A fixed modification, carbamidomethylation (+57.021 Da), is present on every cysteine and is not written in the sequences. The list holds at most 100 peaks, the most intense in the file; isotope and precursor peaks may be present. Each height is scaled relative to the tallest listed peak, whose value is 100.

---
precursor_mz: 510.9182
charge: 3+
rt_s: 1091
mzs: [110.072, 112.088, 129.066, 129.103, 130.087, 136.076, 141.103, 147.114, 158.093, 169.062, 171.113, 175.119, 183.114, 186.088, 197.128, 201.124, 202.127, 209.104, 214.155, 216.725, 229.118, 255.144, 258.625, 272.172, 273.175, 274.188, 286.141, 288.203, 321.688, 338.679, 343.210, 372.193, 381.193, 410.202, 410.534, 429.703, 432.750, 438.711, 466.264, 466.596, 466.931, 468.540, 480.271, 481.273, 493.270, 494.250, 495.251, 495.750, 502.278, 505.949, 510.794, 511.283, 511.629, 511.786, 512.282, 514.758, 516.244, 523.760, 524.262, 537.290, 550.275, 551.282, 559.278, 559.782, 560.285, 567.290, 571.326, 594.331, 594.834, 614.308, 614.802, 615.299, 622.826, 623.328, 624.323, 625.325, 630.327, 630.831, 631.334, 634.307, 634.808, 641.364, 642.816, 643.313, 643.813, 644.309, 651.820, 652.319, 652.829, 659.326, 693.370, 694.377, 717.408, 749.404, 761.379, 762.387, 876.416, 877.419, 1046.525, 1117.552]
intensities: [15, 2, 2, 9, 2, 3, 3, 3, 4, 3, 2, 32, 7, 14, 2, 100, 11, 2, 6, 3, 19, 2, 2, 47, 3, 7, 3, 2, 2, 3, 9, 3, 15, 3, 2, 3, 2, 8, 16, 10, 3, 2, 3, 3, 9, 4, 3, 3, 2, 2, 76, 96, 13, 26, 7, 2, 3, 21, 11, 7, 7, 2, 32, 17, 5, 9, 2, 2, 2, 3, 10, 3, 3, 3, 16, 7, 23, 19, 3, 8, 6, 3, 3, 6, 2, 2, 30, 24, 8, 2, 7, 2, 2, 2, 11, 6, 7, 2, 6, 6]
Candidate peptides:
1. DLGQAGLDHSGHAPR - very high
PTMs: none
Chemical formula: C63H99N23O22
Theoretical neutral mass: 1529.7335 Da
Bond coverage: 12 of 14
Source protein: DUF1232 domain-containing protein (FRAAL2314, Q0RNC6)
Taxon: Frankia alni
Assigned peaks: a2+ at 201.124 | y2+ at 272.172 | y1+ at 175.119 | y11++ at 559.278 | y13++ at 651.820 | y13++ isotope at 652.319 | y10++ at 523.760 | b2+ at 229.118 | y11++ isotope at 559.782 | y6+ at 624.323 | imm. H at 110.072 | y7++ at 381.193 | internal-GQ at 186.088 | y7+ at 761.379 | y10++ isotope at 524.262 | a2+ isotope at 202.127 | y12-NH3++ at 614.802 | y3+ at 343.210 | y8++ at 438.711 | y5+ at 537.290 | y6+ isotope at 625.325 | y8+ at 876.416 | y11-H2O++ at 550.275 | y10+ at 1046.525 | y13-NH3++ at 643.313 | y11+ at 1117.552 | y7+ isotope at 762.387 | y11++ 2nd isotope at 560.285 | y1-NH3+ at 158.093 | y12-NH3++ isotope at 615.299 | y7-H2O++ at 372.193 | b3+ at 286.141 | y13-H2O++ at 642.816 | y12-H2O++ at 614.308 | y4+ at 480.271 | y8-H2O++ at 429.703 | y2+ isotope at 273.175 | internal-LG at 171.113 | y13-NH3++ isotope at 643.813 | y2-NH3+ at 255.144 | y8+ isotope at 877.419 | internal-AG at 129.066 | y10-H2O++ at 514.758 | imm. R-NH3 at 112.088 | internal-HA at 209.104

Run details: Taxon: Frankia alni ACN14a. Sample details: strain: ACN14a. The sample was digested using trypsin. Instrument of acquisition: Q Exactive.